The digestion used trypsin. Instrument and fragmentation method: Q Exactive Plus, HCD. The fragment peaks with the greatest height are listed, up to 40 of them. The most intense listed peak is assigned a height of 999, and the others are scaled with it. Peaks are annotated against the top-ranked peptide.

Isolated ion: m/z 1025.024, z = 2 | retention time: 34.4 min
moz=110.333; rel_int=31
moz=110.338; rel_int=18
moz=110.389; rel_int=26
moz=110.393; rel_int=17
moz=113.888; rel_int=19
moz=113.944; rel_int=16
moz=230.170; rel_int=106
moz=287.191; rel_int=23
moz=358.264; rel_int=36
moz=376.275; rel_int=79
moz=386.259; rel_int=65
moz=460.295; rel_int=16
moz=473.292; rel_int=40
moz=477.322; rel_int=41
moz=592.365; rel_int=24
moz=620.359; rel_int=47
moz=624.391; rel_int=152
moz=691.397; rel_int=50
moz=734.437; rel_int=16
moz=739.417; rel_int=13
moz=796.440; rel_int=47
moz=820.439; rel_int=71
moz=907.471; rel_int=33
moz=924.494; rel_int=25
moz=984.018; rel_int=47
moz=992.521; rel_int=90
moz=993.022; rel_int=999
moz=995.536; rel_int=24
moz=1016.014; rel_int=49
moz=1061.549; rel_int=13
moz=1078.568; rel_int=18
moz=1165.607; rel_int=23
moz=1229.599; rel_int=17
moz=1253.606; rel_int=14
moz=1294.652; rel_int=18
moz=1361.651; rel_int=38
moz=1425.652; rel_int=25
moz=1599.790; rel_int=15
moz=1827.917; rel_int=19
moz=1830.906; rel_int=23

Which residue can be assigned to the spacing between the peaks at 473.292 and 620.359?
The observed gap, 147.067, agrees with the residue mass of phenylalanine (F), 147.068.

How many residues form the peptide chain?
Residues: 15.

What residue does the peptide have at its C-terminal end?
Lysine [K].

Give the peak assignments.
intact tag at 230.17 | b1 at 287.19 | a2 at 358.26 | y1 at 376.28 | b2 at 386.26 | y2-NH3 at 460.30 | b3 at 473.29 | y2 at 477.32 | a4 at 592.37 | b4 at 620.36 | y3 at 624.39 | b5 at 691.40 | y4 at 739.42 | y5 at 796.44 | b6 at 820.44 | b7 at 907.47 | y6 at 924.49 | p-CH4SO++ at 993.02 | y7 at 995.54 | p-H2O++ at 1016.01 | b9-CH4SO at 1061.55 | y8-CH4SO at 1078.57 | y9-CH4SO at 1165.61 | y9 at 1229.60 | b10 at 1253.61 | y10-CH4SO at 1294.65 | b12-CH4SO at 1361.65 | b12 at 1425.65 | y13-CH4SO at 1599.79

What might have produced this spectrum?
(tmt)-GVSFAESM(ox)AQGDFTK(tmt)
Chance of being right: 99%